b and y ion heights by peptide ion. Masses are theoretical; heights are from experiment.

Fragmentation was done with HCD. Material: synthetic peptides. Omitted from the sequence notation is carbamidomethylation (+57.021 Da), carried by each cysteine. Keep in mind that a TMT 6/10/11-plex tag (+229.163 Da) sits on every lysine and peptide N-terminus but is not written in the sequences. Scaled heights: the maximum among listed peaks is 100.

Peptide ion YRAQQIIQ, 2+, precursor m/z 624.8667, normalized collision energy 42
147.076 [46%] y1 / 260.160 [12%] y2 / 374.719 [18%] b4^2 / 393.234 [7%] b1
438.748 [100%] b5^2 / 495.290 [31%] b6^2 / 549.335 [5%] b2 / 551.832 [7%] b7^2
620.372 [15%] b3 / 748.430 [13%] b4 / 876.489 [37%] b5 / 989.573 [8%] b6

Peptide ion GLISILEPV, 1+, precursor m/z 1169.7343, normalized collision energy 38
215.139 [7%] y2 / 287.192 [20%] b1 / 400.276 [60%] b2 / 513.360 [46%] b3
600.392 [100%] b4 / 713.476 [42%] b5 / 826.560 [26%] b6 / 955.603 [14%] b7

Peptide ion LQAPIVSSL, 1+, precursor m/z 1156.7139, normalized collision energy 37
219.134 [3%] y2 / 306.166 [1%] y3 / 343.254 [49%] b1 / 471.313 [100%] b2
542.350 [52%] b3 / 615.371 [2%] y6 / 639.403 [12%] b4 / 752.487 [16%] b5
851.555 [6%] b6 / 938.587 [2%] b7

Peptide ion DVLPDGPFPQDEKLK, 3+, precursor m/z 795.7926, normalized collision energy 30
345.197 [33%] b1 / 376.276 [21%] y1 / 423.812 [11%] y3^2 / 444.266 [33%] b2
488.334 [39%] y4^2 / 489.360 [10%] y2 / 545.847 [6%] y5^2 / 557.350 [63%] b3
658.403 [62%] y7^2 / 731.937 [5%] y8^2 / 769.429 [53%] b5 / 780.464 [9%] y9^2
808.974 [100%] y10^2 / 826.451 [16%] b6 / 846.618 [4%] y3 / 866.488 [3%] y11^2
915.014 [42%] y12^2 / 949.009 [3%] b13^2 / 971.556 [8%] y13^2 / 975.660 [4%] y4
1005.551 [3%] b14^2 / 1021.090 [4%] y14^2 / 1070.572 [9%] b8 / 1090.687 [3%] y5
1315.799 [10%] y7 / 1410.710 [5%] b11

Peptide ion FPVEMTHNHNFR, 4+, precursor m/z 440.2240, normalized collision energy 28
175.119 [3%] y1 / 322.187 [3%] y2 / 344.170 [2%] y5^2 / 377.239 [100%] b1
412.699 [17%] y6^2 / 436.230 [6%] y3 / 463.223 [16%] y7^2 / 474.291 [4%] b2
528.743 [18%] y8^2 / 573.289 [6%] y4 / 573.360 [16%] b3 / 593.265 [28%] y9^2
642.799 [3%] y10^2 / 687.332 [15%] y5 / 702.402 [6%] b4 / 824.391 [4%] y6
925.439 [2%] y7